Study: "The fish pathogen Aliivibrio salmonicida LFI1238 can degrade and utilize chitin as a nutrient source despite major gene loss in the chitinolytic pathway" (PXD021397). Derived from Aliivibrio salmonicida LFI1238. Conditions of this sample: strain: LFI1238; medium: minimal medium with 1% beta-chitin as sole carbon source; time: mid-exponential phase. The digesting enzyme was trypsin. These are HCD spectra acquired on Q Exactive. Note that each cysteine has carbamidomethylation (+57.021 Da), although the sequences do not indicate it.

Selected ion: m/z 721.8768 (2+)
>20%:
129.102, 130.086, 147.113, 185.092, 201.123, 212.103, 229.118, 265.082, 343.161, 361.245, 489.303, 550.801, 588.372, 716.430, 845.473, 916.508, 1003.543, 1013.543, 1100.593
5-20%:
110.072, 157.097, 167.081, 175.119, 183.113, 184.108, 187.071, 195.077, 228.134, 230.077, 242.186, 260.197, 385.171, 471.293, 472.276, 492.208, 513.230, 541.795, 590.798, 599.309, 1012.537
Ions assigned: 129.102 y1-H2O+; 130.086 y1-NH3+; 147.113 y1+; 157.097 PS-CO internal; 167.081 PS-H2O internal; 184.108 NP-CO internal; 185.092 PS internal; 201.123 a2+; 212.103 NP internal; 228.134 QV internal; 229.118 b2+; 230.077 DN internal; 242.186 y2-H2O+; 260.197 y2+; 343.161 b3+; 361.245 y3+; 385.171 PSAE internal; 471.293 y4-H2O+; 472.276 y4-NH3+; 489.303 y4+; 513.230 PSAEQ internal; 541.795 y10-H2O++; 550.801 y10++; 588.372 y5+; 599.309 y11-NH3++; 716.430 y6+; 845.473 y7+; 916.508 y8+; 1003.543 y9+; 1100.593 y10+
Interpretation: LDNPSAEQVQTIK, probability 99%
Mods: none
Monoisotopic mass: 1441.7413 Da
Mass error: -1.5 ppm
Share of listed intensity explained: 86%
Bond coverage: 11 of 12
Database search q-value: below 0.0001
Source protein: Protein translocase subunit SecA (secA, B6ELG8)
Protein positions: 526-538
Measured neutral mass: 1441.739 Da
Residues whose order the peaks leave open: L1-D2